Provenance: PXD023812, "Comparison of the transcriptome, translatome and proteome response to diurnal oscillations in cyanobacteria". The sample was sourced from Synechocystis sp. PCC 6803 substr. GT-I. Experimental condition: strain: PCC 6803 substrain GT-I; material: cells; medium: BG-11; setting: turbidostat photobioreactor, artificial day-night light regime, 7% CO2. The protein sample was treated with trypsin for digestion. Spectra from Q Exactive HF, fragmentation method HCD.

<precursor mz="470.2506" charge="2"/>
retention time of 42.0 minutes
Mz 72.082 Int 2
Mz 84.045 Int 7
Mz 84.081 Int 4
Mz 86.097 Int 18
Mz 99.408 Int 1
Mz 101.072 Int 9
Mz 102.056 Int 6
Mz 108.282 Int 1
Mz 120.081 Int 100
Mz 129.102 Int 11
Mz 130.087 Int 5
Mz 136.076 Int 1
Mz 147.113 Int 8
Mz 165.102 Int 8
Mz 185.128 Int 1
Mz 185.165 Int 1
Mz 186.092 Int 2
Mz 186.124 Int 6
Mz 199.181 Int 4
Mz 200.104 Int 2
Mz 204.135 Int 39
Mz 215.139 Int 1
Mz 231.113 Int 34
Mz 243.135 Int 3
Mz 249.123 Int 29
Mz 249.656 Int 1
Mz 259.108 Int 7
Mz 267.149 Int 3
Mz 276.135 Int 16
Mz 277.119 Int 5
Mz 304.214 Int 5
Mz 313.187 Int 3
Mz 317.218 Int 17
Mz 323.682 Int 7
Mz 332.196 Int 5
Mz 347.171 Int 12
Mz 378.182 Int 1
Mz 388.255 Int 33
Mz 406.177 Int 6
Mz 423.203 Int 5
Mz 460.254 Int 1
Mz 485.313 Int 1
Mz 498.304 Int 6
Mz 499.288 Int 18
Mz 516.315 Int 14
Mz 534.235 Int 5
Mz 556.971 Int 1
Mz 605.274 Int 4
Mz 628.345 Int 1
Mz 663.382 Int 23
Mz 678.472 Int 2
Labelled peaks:
  84.05 imm E-H2O
  84.08 imm K-NH3
  86.10 imm L/I
  101.07 imm Q
  102.06 a1
  120.08 imm F
  129.10 y1-H2O
  130.09 y1-NH3
  147.11 y1
  185.13 internal AL
  186.12 y2-H2O
  200.10 internal QA
  204.14 y2
  249.12 a2
  259.11 b2-H2O
  276.14 internal FQ
  277.12 b2
  313.19 internal QAL
  317.22 y3
  323.68 y6-NH3^2
  332.20 y6^2
  347.17 internal FQA
  388.26 y4
  406.18 b3-H2O
  423.20 internal FFQ
  460.25 internal FQAL
  499.29 y5-NH3
  516.32 y5
  534.24 b4-H2O
  605.27 b5-H2O
  663.38 y6
Interpretation: EFFQALGK, 99%
Calculated monoisotopic mass: 938.4862 Da
Bonds covered: 6 of 7
Protein: 4-alpha-glucanotransferase (malQ, P72785)
Residues: 328-335
Taxon: Synechocystis sp.
Measured neutral mass: 938.487 Da
Order not shown by the fragments: E1-F2